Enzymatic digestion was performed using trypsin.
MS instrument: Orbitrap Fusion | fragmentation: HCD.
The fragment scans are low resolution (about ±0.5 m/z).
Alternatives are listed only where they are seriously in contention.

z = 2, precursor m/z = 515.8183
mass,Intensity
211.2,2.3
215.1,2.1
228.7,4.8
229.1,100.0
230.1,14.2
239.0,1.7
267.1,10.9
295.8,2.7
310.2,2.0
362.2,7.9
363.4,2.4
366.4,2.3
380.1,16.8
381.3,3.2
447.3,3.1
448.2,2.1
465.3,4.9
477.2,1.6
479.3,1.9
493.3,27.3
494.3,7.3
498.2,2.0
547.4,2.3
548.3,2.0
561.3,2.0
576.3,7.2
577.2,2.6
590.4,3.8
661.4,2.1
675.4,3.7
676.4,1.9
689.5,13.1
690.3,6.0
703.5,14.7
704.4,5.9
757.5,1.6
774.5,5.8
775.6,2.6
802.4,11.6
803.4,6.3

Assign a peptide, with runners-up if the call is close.
HELLPLVPL
Match probability: 0.99

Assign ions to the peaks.
229.1 y2, 493.3 b4, 380.1 b3, 703.5 b6, 802.4 b7, 267.1 b2, 362.2 b3-18, 494.3 b4 iso1, 803.4 b7 iso1, 704.4 b6 iso1, 774.5 a7, 590.4 b5, 675.4 a6, 381.3 b3 iso1, 363.4 b3-18 iso1, 211.2 y2-18, 310.2 y3-18

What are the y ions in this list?
y2.

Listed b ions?
b2, b3, b4, b5, b6 and b7.